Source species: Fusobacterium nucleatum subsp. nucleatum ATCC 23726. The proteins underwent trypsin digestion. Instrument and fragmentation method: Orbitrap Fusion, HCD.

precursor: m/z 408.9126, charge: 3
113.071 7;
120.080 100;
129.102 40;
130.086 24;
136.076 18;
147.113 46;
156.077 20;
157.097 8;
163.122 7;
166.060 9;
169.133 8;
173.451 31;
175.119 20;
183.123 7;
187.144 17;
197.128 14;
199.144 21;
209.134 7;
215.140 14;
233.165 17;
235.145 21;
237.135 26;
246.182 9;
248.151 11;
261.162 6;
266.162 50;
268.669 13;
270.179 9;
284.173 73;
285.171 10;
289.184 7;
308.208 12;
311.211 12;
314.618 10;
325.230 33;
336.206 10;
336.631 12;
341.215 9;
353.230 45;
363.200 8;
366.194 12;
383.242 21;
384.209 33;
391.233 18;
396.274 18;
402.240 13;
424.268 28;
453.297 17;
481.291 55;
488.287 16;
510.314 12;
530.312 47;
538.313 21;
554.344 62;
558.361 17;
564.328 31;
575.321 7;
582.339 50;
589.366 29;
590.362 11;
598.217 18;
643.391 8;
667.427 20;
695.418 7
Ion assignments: {"immonium F": 120.080, "y1-H2O": 129.102, "y1-NH3": 130.086, "y1": 147.113, "b1": 183.123, "internal TI-CO": 187.144, "internal TI-H2O": 197.128, "internal TI": 215.140, "internal IF-CO": 233.165, "internal VH": 237.135, "internal IF": 261.162, "y2-H2O": 266.162, "y2": 284.173, "a3": 325.230, "b3-NH3": 336.206, "b3": 353.230, "y3": 383.242, "a4": 396.274, "b4": 424.268, "a5": 453.297, "b5": 481.291, "y4": 530.312, "a6": 554.344, "b6-H2O": 564.328, "b6": 582.339, "y5": 643.391, "a7": 667.427, "b7": 695.418}
Likeliest peptide: [Delta:H(2)C(2)]-RGIAGTIFVHK, 0.80; or other, 0.20
Neutral mass: 1223.716 Da